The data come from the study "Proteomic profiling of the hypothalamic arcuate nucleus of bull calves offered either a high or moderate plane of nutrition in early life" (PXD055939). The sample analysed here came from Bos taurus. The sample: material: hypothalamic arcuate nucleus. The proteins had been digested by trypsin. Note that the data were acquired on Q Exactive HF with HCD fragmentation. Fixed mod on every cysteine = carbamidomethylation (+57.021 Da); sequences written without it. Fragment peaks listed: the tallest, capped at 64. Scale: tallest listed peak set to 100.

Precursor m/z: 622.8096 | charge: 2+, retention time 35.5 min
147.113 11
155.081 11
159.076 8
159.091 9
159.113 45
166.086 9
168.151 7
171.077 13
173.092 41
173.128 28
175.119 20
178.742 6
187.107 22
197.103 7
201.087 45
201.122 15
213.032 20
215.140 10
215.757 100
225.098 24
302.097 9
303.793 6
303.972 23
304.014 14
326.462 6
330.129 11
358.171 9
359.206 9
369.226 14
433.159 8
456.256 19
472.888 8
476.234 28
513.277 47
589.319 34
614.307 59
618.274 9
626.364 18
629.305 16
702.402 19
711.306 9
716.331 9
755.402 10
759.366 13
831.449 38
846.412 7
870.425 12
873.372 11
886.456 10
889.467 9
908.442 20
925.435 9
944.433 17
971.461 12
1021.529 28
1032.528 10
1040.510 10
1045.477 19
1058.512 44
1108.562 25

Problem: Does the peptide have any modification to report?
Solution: Modifications to report: none.

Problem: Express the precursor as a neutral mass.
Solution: 1243.605 Da, from (m/z − 1.00728) × 2.

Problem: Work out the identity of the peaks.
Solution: 159.113: a2, 175.119: y1, 187.107: b2, 359.206: y3, 433.159: internal-STDE, 456.256: y4, 513.277: y5, 626.364: y6, 755.402: y7, 870.425: y8, 1040.510: y10-H2O, 1058.512: y10

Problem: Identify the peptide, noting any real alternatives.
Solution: SVSTDELGPPSR (confidence 99%)